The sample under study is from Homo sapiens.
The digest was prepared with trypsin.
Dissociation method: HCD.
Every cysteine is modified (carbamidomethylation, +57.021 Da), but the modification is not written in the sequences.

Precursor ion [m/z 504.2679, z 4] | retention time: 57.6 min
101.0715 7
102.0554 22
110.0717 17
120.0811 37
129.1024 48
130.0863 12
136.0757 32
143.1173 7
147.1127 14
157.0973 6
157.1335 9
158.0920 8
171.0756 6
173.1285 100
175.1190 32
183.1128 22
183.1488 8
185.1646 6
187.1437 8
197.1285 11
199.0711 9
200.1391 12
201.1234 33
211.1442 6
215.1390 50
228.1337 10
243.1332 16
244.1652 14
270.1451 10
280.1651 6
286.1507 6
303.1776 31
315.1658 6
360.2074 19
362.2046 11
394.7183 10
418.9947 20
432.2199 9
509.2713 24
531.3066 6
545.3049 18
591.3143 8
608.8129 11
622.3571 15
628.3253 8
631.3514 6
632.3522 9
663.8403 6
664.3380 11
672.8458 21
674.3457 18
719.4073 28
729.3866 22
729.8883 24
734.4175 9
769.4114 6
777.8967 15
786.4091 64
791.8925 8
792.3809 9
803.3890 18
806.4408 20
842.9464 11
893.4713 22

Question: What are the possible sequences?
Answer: LESLNIQREKEELEQR
Reliability: near certain, 99%
Lower-ranked matches: none

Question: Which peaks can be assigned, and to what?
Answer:
mz,ion
101.0715,imm Q
102.0554,imm E
158.0920,y1-17
175.1190,y1
215.1390,a2
243.1332,b2
286.1507,y2-17
303.1776,y2
315.1658,internal-SLN
432.2199,y3
545.3049,y4
591.3143,y14^3+
608.8129,y9^2+
663.8403,y10-18^2+
664.3380,y10-17^2+
672.8458,y10^2+
674.3457,y5
729.3866,y11^2+
729.8883,y11^2+ isotope
777.8967,y12-17^2+
786.4091,y12^2+
803.3890,y6
842.9464,y13^2+

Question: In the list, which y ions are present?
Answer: y1, y2, y3, y4, y5, y6, y9, y10, y11, y12, y13 and y14.

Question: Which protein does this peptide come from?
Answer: Eukaryotic translation initiation factor 3 subunit A (EIF3A, Q14152), residues 582 to 597.